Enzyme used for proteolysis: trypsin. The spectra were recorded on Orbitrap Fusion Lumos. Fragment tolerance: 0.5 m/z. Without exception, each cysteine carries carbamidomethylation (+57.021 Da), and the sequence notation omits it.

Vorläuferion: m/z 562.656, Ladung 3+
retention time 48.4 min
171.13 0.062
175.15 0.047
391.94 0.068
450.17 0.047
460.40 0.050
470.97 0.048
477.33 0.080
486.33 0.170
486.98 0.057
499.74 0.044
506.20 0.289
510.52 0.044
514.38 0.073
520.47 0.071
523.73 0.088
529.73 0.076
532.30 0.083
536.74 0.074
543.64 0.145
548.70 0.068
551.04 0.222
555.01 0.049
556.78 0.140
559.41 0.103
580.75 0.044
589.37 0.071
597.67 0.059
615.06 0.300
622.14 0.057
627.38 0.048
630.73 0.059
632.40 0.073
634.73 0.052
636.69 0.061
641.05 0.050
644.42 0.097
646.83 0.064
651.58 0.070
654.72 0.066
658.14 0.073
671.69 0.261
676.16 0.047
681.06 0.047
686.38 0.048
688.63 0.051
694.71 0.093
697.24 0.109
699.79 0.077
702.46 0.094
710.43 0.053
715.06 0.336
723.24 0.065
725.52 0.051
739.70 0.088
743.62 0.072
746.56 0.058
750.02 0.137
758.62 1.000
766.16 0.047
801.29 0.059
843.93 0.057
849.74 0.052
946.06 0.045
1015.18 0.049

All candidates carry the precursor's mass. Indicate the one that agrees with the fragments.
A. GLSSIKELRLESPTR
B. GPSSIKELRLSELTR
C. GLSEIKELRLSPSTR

Result: A, GLSSIKELRLESPTR. Looking at matched b and y ions, we get 11 for A, 4 for B and 6 for C.

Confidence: 0.99
Interpreted peaks: 175.15: y1 +R, 589.37: y5, 702.46: y6 +L, 486.33: y8++ +LR, 551.04: y9++ +E, 615.06: y10++ +K, 671.69: y11++ +I, 715.06: y12++ +S, 758.62: y13++ +S, 506.20: y13+++, 543.64: y14+++ +L, 171.13: b2 +GL, 477.33: y12+++ or y8-H2O++, 556.78: precursor-H2O+++